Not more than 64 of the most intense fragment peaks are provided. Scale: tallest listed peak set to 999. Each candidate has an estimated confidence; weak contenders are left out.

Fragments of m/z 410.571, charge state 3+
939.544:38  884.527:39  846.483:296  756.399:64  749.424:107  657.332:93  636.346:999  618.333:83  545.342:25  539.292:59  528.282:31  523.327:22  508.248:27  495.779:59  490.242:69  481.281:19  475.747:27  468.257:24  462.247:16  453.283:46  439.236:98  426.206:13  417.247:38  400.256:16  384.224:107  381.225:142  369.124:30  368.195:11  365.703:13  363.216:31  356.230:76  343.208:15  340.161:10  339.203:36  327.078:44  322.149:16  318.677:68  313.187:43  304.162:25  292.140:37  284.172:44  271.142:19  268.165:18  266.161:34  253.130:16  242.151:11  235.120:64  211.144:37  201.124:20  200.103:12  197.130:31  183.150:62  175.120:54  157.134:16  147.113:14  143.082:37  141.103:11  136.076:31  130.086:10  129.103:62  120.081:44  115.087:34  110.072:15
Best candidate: AAAGLPLPASPHK (prob. 0.99)
Molecular formula: C56H92N16O15; Calculated mass: 1228.6928 Da; Intensity explained: 70%; Bond coverage: 10 of 12; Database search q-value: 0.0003; Measured neutral mass: 1228.691 Da; Order not shown by the fragments: A3-G4
Assigned peaks: imm(H) (110.072), a2 (115.087), y1-H2O (129.103), y1-NH3 (130.086), b2 (143.082), y1 (147.113), internal LP-CO (183.150), internal AAG (200.103), internal LP (211.144), internal PH (235.120), internal AGL (242.151), b4-H2O (253.130), y2-H2O (266.161), internal GLP (268.165), b4 (271.142), y2 (284.172), internal AAGL (313.187), y6 2+ (318.677), internal SPH (322.149), internal AGLP (339.203), a5 (356.230), y3-H2O (363.216), y3 (381.225), b5 (384.224), a6 (453.283), y4 (468.257), b6 (481.281), internal PASPH (490.242), y5 (539.292), y6-H2O (618.333), y6 (636.346), y8 (846.483)

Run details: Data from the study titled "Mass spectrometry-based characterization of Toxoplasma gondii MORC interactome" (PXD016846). The study covers Toxoplasma gondii RH and Toxoplasma gondii PRU. Conditions of this sample: genotype: HA-Flag-tagged MORC, ku80 knockout; material: parasite cell extract, affinity purified eluate gel band; treatment: anti-FLAG pull-down of MORC. The digestion used trypsin.